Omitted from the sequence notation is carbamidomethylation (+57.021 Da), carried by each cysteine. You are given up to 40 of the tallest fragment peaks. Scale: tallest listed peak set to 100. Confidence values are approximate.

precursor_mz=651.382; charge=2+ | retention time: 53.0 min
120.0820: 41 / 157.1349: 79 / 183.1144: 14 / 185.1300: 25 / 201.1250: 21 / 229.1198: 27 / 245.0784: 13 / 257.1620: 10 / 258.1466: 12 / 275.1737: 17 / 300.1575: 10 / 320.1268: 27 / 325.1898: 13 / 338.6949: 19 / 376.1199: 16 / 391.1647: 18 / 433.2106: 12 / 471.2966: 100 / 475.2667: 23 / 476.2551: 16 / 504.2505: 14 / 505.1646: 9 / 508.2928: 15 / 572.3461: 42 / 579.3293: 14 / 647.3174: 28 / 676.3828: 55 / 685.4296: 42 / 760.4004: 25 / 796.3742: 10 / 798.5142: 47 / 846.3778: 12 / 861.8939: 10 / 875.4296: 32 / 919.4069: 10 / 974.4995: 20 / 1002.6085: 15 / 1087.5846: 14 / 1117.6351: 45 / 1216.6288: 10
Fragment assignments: 471.30 = y4, 157.13 = a2, 798.51 = y7, 1117.64 = y10, 685.43 = y6, 572.35 = y5, 120.08 = imm(F), 320.13 = internal DGF, 185.13 = b2, 275.17 = y2, 476.26 = a5, 1002.61 = y9, 504.25 = b5, 325.19 = internal PVQ, 433.21 = internal IDGF, 258.15 = y2-NH3, 257.16 = y2-H2O, 300.16 = b3
Match: AIDGFLLTPVQK [0.99]
Explained intensity: 58% | Backbone bonds with an ion: 7 of 11 | Precursor neutral mass: 1300.749 Da | Order not shown by the fragments: A1-I2, G4-F5, P9-V10, Q11-K12
Probably co-isolated: LDMDEMELVDLGDGRDK (3+, m/z 650.97): 229.12 = b2, 475.27 = y4, 647.32 = y6, 760.40 = y7, 875.43 = y8, 974.50 = y9, 1087.58 = y10, 1216.63 = y11

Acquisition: Source species: Homo sapiens. How were the ions fragmented? By HCD.